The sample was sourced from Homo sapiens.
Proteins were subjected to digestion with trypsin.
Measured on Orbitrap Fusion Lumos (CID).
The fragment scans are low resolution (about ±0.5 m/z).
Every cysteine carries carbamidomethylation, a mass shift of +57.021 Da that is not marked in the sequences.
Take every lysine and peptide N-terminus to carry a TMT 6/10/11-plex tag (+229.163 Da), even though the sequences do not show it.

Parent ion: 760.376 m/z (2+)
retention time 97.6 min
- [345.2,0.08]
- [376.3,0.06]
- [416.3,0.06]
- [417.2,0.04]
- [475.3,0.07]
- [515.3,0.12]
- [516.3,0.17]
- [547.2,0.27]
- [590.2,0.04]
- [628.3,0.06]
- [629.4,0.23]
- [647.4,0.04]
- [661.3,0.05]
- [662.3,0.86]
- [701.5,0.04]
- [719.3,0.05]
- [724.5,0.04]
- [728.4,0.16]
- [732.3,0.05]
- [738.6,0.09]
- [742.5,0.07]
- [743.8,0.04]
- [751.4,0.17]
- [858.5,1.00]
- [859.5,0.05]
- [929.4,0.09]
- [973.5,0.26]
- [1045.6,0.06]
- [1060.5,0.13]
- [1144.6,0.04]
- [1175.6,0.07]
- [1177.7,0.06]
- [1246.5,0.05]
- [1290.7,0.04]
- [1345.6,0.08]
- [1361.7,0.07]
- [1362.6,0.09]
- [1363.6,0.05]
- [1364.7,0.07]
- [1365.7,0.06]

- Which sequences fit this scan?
  DSDDGPIMWVR
ID confidence: firm
Other candidates: none found

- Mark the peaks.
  {"y7": 858.5, "y8": 973.5, "y10": 1175.6, "b1": 345.2, "b3": 547.2, "b4": 662.3, "b5": 719.3, "b7": 929.4, "b8": 1060.5, "b9": 1246.5, "b10": 1345.6, "precursor-H2O^2": 751.4, "y7 13C": 859.5}

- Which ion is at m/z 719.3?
  m/z 719.3 represents b5, namely the first 5 residues (DSDDG), charge 1+.

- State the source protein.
  Lysine-specific demethylase RSBN1L (RSBN1L, Q6PCB5), residues 512 to 522.

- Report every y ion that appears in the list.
  y7, y8 and y10.